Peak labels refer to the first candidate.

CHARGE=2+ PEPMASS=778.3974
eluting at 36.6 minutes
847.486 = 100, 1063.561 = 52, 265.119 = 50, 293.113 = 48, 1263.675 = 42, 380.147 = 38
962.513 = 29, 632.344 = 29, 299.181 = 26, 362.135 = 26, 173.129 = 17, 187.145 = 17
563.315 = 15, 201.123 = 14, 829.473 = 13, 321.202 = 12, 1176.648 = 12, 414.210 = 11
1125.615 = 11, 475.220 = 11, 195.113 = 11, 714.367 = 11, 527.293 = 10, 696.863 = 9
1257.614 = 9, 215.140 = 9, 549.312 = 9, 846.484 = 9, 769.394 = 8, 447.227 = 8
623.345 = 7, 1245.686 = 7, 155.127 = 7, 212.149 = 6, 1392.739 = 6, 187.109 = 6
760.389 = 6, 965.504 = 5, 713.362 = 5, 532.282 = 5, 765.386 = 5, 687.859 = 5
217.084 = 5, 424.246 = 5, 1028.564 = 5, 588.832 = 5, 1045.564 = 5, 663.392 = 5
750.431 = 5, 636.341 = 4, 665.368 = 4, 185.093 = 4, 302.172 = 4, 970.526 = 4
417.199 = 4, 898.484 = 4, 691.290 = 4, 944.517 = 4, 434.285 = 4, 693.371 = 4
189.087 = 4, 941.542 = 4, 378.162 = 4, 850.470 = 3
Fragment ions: 847.486 (y8) | 1063.561 (y10) | 265.119 (a2) | 293.113 (b2) | 1263.675 (y12) | 380.147 (b3) | 962.513 (y9) | 632.344 (y12^2) | 299.181 (y3) | 362.135 (b3-H2O) | 173.129 (int(SL-CO)) | 187.145 (int(LT-CO)) | 201.123 (int(SL)) | 829.473 (y8-H2O) | 321.202 (int(PSK(+8))) | 1176.648 (y11) | 414.210 (y4) | 475.220 (b4-H2O) | 527.293 (y5) | 696.863 (y13^2) | 1257.614 (b11) | 215.140 (int(LT)) | 549.312 (int(PSK(+8)LD)) | 769.394 (prec-H2O^2) | 623.345 (y12-H2O^2) | 155.127 (y1) | 212.149 (y2) | 1392.739 (y13) | 532.282 (y10^2) | 687.859 (y13-H2O^2) | 217.084 (int(ES)) | 424.246 (y8^2) | 588.832 (y11^2) | 1045.564 (y10-H2O) | 663.392 (y6) | 750.431 (y7) | 636.341 (int(PSK(+8)LDS)) | 185.093 (int(PS)) | 302.172 (int(SLT)) | 417.199 (int(SLTD)) | 691.290 (b6-H2O) | 944.517 (y9-H2O) | 434.285 (int(PSK(+8)L)) | 189.087 (int(ES-CO))
Ranked matches: {"YESLTDPSK(+8)LDSGK(+8)": "almost certain"}
Modified residues: a heavy SILAC label on K9 and a heavy SILAC label on K14 | Calculated monoisotopic mass: 1554.7748 Da | Intensity explained: 84% | Observed mass: 1554.780 Da | Order not shown by the fragments: none

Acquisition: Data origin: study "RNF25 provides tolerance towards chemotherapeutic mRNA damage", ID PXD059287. Origin (species): Homo sapiens. SILAC HAP1 lysates (RIPA, 500 mM NaCl, sonication) pooled 1:1:1, acetone precipitated, trypsin digested; diGly antibody or TiO2 enrichment, SCX fractionation, StageTips; nanoLC C18 55 cm, DDA top15 HCD on Orbitrap. The sample: strain: HAP1; material: cells; dose: 5 µM; time: 4 hours; extract: diGly (ubiquitin remnant) peptide enrichment. enzyme=trypsin. These are HCD spectra acquired on Q Exactive Plus.